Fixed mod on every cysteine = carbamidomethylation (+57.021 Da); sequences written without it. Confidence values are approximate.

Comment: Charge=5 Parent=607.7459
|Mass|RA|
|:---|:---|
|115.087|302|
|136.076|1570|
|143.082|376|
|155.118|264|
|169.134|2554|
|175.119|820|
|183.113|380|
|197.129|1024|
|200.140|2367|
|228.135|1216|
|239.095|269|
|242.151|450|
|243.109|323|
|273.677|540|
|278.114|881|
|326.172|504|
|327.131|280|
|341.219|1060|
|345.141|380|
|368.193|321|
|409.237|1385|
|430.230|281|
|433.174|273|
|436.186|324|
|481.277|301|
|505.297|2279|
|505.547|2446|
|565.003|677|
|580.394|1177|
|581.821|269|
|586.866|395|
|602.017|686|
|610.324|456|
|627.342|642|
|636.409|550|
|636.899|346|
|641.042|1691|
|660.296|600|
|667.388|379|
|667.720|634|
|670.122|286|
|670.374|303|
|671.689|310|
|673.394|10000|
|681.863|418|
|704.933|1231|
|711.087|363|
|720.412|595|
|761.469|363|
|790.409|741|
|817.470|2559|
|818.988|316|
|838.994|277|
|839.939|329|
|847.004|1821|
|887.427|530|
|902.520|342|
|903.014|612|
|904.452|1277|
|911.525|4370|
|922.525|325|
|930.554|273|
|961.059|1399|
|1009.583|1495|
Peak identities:
ion	m/z
y1	175.119
y4²⁺	273.677
y9²⁺	586.866
y11²⁺	704.933
y12²⁺	761.469
y14²⁺	847.004
y14³⁺	565.003
y15²⁺	911.525
y16²⁺	961.059
y16³⁺	641.042
y17²⁺	1009.583
y17³⁺	673.394
y18³⁺	711.087
b2	228.135
b3	341.219
b6	627.342
b7	790.409
b8	904.452
y15-H2O²⁺	902.520
y15-NH3²⁺	903.014
b6-NH3	610.324
b8-NH3	887.427
a2	200.140
internal PV-CO	169.134
internal PV	197.129
internal IQ	242.151
internal YN	278.114
internal PVE	326.172
internal SAYN	436.186
Y immonium	136.076
Leading candidate: NLIQSAYNLPVEGNIHVKKQIESRKR
Chance of being right: 0.99
Modifications: none
Calculated monoisotopic mass: 3033.6836 Da
Precursor mass error: +3.1 ppm
Matched intensity: 67%
From protein: Gastrin-releasing peptide receptor (GRPR, P30550)
Protein positions: 236-261
Taxon: Homo sapiens
Observed mass: 3033.693 Da
Order taken from the database: N1-L2, Q4-A6, G13-N14, H16-V17, K18-E22, S23-K25

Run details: Organism(s): Homo sapiens. Enzyme used for proteolysis: trypsin. Fragmented by HCD.